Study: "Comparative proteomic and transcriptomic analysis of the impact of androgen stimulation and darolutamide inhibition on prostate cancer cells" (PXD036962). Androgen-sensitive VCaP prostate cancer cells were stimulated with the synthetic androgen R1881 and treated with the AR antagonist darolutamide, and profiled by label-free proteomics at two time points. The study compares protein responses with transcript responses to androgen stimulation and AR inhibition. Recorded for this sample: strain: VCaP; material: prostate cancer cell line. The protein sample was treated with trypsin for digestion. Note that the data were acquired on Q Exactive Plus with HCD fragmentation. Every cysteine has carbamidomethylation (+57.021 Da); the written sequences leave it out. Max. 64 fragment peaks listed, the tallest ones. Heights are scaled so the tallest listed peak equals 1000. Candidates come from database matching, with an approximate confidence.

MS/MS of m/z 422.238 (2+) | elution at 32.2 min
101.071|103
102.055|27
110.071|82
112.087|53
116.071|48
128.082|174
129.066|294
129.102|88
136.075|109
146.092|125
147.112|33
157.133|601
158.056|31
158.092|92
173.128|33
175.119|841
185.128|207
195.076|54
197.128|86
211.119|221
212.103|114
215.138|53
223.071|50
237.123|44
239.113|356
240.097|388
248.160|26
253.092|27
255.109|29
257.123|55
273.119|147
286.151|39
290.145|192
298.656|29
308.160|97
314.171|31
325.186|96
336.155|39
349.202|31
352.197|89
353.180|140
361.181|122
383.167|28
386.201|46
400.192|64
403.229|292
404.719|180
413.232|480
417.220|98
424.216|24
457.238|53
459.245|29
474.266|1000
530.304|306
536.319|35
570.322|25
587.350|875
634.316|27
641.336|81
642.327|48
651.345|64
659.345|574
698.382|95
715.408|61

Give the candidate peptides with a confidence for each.
  QQIALDR, 0.95
  QQLLADR, 0.05

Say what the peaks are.
* 175.119 = y1
* 290.145 = y2
* 403.229 = y3
* 474.266 = y4
* 587.350 = y5
* 715.408 = y6
* 257.123 = b2
* 158.092 = y1-NH3
* 273.119 = y2-NH3
* 386.201 = y3-NH3
* 457.238 = y4-NH3
* 570.322 = y5-NH3
* 698.382 = y6-NH3
* 349.202 = y6-H2O(2+)
* 239.113 = b2-H2O
* 240.097 = b2-NH3
* 352.197 = b3-H2O
* 353.180 = b3-NH3
* 424.216 = b4-NH3
* 536.319 = b5-H2O
* 651.345 = b6-H2O
* 101.071 = a1
* 413.232 = parent-H2O(2+)
* 157.133 = IA-CO internal
* 185.128 = IA internal
* 112.087 = imm(R-NH3)

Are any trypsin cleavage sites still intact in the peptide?
Zero.

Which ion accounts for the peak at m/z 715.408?
At m/z 715.408: y6, corresponding to the last 6 residues (QIALDR), charge 1+.

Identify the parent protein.
UBX domain-containing protein 4 (UBXN4, Q92575), residues 270 to 276.

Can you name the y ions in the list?
y1, y2, y3, y4, y5 and y6.